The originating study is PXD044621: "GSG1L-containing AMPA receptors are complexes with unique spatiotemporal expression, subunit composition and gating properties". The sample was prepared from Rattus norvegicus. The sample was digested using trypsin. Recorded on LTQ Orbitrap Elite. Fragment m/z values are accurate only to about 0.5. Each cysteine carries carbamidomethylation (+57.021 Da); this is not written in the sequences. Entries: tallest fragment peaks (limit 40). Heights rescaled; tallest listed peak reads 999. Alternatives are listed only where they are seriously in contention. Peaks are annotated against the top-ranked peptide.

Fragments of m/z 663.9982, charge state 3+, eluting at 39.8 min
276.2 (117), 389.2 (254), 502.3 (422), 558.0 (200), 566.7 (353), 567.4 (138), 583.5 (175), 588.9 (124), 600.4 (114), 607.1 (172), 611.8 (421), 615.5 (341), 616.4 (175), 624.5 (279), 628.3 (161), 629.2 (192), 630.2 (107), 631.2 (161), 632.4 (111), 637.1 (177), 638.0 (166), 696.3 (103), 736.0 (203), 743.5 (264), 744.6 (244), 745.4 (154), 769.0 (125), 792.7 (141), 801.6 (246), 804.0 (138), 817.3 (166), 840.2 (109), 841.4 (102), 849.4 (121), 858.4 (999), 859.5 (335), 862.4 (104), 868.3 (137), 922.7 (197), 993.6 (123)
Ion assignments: y2 +EK (276.2) | y3 +L (389.2) | y4 +L (502.3) | y5 +I (615.5) | y6 +Q (743.5) | y7 +D (858.4) | y11++ (696.3) | y13++ +NE (817.3) | b5 (600.4) | b7 +DM(+15.99) (862.4) | b9++ +NK(+27.99) (566.7) | b10++ +D (624.5) | b13++ +QIL (801.6) | b12-H2O++ (736.0) | b15++ or y15-H2O++ (922.7) | y5 13C (616.4) | y7 13C (859.5)
Likeliest peptide: KVENEDM(+15.99)NK(+27.99)DQILLEK
P(correct): 0.90
Runners-up: none in contention
Theoretical neutral mass: 1988.9725 Da
Error: +0.1 ppm
Intensity explained: 56%
Backbone bonds with an ion: 9 of 15